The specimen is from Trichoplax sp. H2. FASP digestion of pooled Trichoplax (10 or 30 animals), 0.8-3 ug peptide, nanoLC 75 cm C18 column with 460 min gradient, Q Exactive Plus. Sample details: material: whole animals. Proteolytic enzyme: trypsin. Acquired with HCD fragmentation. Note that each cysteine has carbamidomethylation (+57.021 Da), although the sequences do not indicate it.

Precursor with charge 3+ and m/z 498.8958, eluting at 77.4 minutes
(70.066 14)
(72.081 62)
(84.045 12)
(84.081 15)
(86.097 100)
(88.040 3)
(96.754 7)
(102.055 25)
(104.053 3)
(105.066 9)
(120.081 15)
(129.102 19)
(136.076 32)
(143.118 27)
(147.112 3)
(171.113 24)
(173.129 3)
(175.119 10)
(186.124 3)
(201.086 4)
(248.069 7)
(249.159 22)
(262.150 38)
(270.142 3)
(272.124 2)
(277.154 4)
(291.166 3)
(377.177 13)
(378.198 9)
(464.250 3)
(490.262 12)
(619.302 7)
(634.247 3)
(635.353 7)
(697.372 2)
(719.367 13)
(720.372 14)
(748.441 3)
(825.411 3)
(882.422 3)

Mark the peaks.
175.119 y1 | 262.150 y2 | 377.177 y3 | 490.262 y4 | 619.302 y5 | 171.113 b2 | 143.118 a2 | 186.124 internal-GK | 84.045 imm E-H2O | 84.081 imm K-NH3 | 86.097 imm L/I | 88.040 imm D | 102.055 imm E | 104.053 imm M

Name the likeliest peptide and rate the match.
LGKDMSDEELDSR (0.99)

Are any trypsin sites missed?
Uncut after K3; total 1.

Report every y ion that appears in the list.
y1, y2, y3, y4 and y5.